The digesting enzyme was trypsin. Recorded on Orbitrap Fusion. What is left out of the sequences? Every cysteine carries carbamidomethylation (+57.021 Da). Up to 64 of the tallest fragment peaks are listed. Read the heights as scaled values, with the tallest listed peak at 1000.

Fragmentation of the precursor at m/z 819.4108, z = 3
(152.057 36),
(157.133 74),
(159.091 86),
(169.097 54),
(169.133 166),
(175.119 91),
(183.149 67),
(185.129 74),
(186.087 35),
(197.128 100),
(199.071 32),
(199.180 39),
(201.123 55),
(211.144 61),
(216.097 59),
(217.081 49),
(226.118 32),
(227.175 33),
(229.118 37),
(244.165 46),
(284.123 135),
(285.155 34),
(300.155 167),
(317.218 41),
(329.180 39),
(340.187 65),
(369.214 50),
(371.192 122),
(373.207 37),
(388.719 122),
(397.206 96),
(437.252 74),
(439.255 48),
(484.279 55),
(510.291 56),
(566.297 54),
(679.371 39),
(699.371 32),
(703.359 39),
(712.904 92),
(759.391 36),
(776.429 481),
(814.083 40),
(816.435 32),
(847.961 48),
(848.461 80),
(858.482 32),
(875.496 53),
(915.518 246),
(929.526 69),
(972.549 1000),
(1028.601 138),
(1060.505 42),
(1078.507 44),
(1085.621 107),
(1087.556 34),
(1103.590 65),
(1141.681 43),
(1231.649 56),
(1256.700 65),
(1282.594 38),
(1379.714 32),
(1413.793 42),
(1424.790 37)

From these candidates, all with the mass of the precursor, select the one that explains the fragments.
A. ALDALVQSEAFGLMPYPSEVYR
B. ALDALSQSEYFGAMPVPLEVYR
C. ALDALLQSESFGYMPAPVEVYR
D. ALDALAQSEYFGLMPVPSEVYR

Choice B, ALDALSQSEYFGAMPVPLEVYR.

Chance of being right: 0.99
Interpreted peaks:
* 157.13 = a2
* 169.13 = int PV-28
* 175.12 = y1
* 183.15 = int PL-28
* 185.13 = b2
* 197.13 = int PV
* 199.07 = int SE-18
* 201.12 = int LS
* 211.14 = int PL
* 216.10 = int SQ
* 217.08 = int SE
* 229.12 = int LD
* 300.16 = b3
* 329.18 = int LSQ
* 340.19 = y5^2
* 371.19 = b4
* 388.72 = y6^2
* 437.25 = y3
* 439.26 = int VPLE
* 484.28 = b5
* 566.30 = y4
* 679.37 = y5
* 699.37 = b7
* 776.43 = y6
* 875.50 = y7
* 972.55 = y8
* 1060.51 = b10-18
* 1078.51 = b10
* 1103.59 = y9
* 1231.65 = y11
* 1282.59 = b12